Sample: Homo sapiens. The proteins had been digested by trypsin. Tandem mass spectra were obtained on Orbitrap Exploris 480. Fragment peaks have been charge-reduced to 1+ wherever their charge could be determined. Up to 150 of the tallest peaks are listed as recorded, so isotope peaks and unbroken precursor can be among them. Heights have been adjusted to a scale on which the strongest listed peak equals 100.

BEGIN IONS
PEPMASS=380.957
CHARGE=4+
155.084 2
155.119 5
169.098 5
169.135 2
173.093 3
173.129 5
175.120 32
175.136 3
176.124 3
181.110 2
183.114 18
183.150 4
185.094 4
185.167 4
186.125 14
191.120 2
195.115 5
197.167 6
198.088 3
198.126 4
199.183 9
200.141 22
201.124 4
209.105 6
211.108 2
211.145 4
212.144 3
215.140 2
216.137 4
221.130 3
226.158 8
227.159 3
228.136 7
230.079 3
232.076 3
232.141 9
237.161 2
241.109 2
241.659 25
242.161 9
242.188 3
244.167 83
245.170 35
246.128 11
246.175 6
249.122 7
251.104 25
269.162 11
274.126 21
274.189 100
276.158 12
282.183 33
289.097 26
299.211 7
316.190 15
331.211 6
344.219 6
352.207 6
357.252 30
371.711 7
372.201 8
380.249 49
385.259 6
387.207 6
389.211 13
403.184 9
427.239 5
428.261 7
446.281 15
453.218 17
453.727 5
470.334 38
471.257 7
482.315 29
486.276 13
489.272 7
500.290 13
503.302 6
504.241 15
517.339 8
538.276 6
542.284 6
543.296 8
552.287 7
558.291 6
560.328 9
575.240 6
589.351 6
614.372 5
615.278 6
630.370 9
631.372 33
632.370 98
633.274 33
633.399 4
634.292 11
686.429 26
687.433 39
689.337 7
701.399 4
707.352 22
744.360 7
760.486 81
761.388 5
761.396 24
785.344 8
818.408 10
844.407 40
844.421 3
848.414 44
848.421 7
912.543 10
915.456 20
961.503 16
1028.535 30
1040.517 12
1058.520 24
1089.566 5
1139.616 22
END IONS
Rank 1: [Carbamidomethyl]-KLFNLSKEDDVR - medium, 70%; K[Carbamidomethyl]LFNLSKEDDVR - very low, 15%
The fragments leave the site open.
Protein match: Small ribosomal subunit protein eS6 (RPS6, P62753)
Protein's organism: Homo sapiens
Neutral mass: 1519.799 Da
Peaks accounted for (best match): 175.120 (y1) | 176.124 (y1 iso1) | 186.125 (b1) | 195.115 (y3^2) | 274.189 (y2) | 282.183 (b2-17) | 299.211 (b2) | 371.711 (b6-18^2) | 372.201 (b6-17^2) | 389.211 (y3) | 428.261 (b3-18) | 446.281 (b3) | 500.290 (b8-18^2) | 504.241 (y4) | 538.276 (y9^2) | 543.296 (b4-17) | 558.291 (b9-17^2) | 560.328 (b4) | 615.278 (y5-18) | 633.274 (y5) | 744.360 (y6-17) | 761.388 (y6) | 848.414 (y7) | 961.503 (y8) | 1058.520 (y9-17)